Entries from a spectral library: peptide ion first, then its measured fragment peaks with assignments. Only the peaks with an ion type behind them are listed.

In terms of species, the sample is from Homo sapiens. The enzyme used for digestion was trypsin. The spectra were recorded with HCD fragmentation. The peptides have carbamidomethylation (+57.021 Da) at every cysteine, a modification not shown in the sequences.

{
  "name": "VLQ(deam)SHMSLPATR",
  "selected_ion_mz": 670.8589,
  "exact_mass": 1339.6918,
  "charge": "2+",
  "peaks": [[110.073, 91, "Imm-H"], [145.098, 46, "internal AT-CO"], [173.093, 54, "internal AT"], [175.121, 216, "y1"], [185.166, 477, "a2"], [191.086, 94, "internal MS-CO"], [213.161, 414, "b2"], [219.082, 191, "internal MS"], [225.100, 119, "internal SH"], [269.108, 39, "internal HM"], [342.204, 91, "b3"], [354.143, 41, "internal Q(deam)SH"], [427.234, 52, "y4-NH3"], [429.240, 40, "b4"], [444.260, 850, "y4"], [456.743, 427, "y8(2+)"], [500.260, 684, "y9(2+)"], [538.302, 207, "a5"], [548.288, 123, "b5-H2O"], [555.777, 162, "y10-H2O(2+)"], [557.345, 210, "y5"], [564.783, 547, "y10(2+)"], [566.299, 349, "b5"], [621.327, 311, "y11(2+)"], [644.377, 999, "y6"], [661.853, 296, "parent-H2O(2+)"], [697.337, 349, "b6"], [775.417, 728, "y7"], [784.369, 138, "b7"], [879.446, 115, "b8-H2O"], [897.456, 250, "b8"], [912.481, 289, "y8"], [999.512, 304, "y9"], [1128.553, 252, "y10"]]
}
Assignment confidence: almost certain, 99%

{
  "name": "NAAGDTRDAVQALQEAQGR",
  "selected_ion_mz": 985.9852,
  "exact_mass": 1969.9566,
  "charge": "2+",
  "peaks": [[158.092, 54, "a2"], [175.119, 122, "y1"], [186.089, 54, "b2"], [200.103, 22, "internal QA"], [232.140, 29, "y2"], [257.124, 32, "b3"], [343.171, 28, "y3-NH3"], [360.199, 21, "y3"], [414.210, 22, "y4-NH3"], [431.236, 134, "y4"], [560.282, 42, "y5"], [585.779, 22, "b12(2+)"], [671.318, 26, "y6-NH3"], [686.320, 39, "b7"], [688.335, 28, "y6"], [763.393, 26, "y14-NH3(2+)"], [771.903, 999, "y14(2+)"], [872.467, 64, "y8"], [893.442, 26, "y17(2+)"], [928.969, 23, "y18(2+)"], [971.461, 40, "b10"], [976.981, 73, "parent-H2O(2+)"], [977.474, 411, "parent-NH3(2+)"], [983.493, 26, "y9-NH3"], [1000.513, 72, "y9"], [1170.617, 132, "y11"], [1267.629, 30, "y12-H2O"], [1283.633, 52, "b13"], [1285.651, 62, "y12"], [1411.692, 28, "b14"], [1540.724, 75, "b15"], [1611.766, 25, "b16"], [1697.819, 26, "y16-NH3"], [1796.847, 29, "b18"]]
}
Assignment confidence: almost certain, 99%

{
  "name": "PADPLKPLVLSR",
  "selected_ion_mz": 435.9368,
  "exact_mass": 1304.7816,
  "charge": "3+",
  "peaks": [[141.103, 162, "a2"], [158.093, 35, "y1-NH3"], [169.098, 100, "b2"], [175.120, 117, "y1"], [183.150, 331, "internal PL-CO"], [185.093, 25, "internal DP-CO"], [211.145, 221, "internal PL"], [213.088, 45, "internal DP"], [242.187, 51, "internal LK"], [245.125, 44, "y2-NH3"], [262.153, 52, "y2"], [284.126, 394, "b3"], [310.215, 76, "internal PLV"], [326.173, 69, "internal DPL"], [339.241, 84, "internal PLK"], [342.725, 75, "y6(2+)"], [353.185, 16, "a4"], [358.210, 32, "y3-NH3"], [375.237, 139, "y3"], [381.179, 101, "b4"], [397.210, 17, "internal ADPL"], [406.773, 46, "y7(2+)"], [423.299, 16, "internal PLVL"], [456.294, 18, "y4-H2O"], [466.269, 104, "a5"], [474.306, 417, "y4"], [494.264, 50, "b5"], [511.843, 71, "y9(2+)"], [587.391, 213, "y5"], [622.360, 18, "b6"], [666.433, 31, "y6-H2O"], [667.418, 38, "y6-NH3"], [684.444, 999, "y6"], [812.541, 109, "y7"], [925.627, 32, "y8"]]
}
Assignment confidence: almost certain, 99%

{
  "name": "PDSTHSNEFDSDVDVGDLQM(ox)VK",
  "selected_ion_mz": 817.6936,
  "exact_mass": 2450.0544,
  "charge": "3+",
  "peaks": [[120.081, 126, "Imm-F"], [129.102, 46, "y1-H2O"], [147.112, 50, "y1"], [185.091, 35, "a2"], [187.107, 130, "internal DV-CO"], [203.066, 44, "internal DS"], [213.086, 64, "b2"], [215.101, 56, "internal DV"], [318.093, 49, "internal DSD"], [383.155, 36, "b4-H2O"], [393.217, 57, "y3"], [417.163, 37, "internal DSDV"], [434.674, 56, "b8(2+)"], [504.251, 50, "y4-NH3"], [508.208, 50, "b9(2+)"], [521.277, 38, "y4"], [538.227, 75, "b5"], [556.712, 48, "b10-H2O(2+)"], [565.720, 174, "b10(2+)"], [609.241, 66, "b11(2+)"], [634.356, 171, "y5"], [657.746, 154, "b12-H2O(2+)"], [666.750, 821, "b12(2+)"], [716.289, 51, "b13(2+)"], [742.406, 311, "y7-CH4SO"], [749.391, 76, "y6"], [773.799, 334, "b14(2+)"], [806.405, 999, "y7"], [841.474, 72, "y8-CH4SO"], [868.339, 61, "b8"], [905.474, 220, "y8"], [956.502, 184, "y9-CH4SO"], [1015.407, 155, "b9"], [1020.500, 547, "y9"], [1119.578, 62, "y10"], [1130.427, 126, "b10"], [1332.492, 217, "b12"], [1546.575, 80, "b14"]]
}
Assignment confidence: almost certain, 99%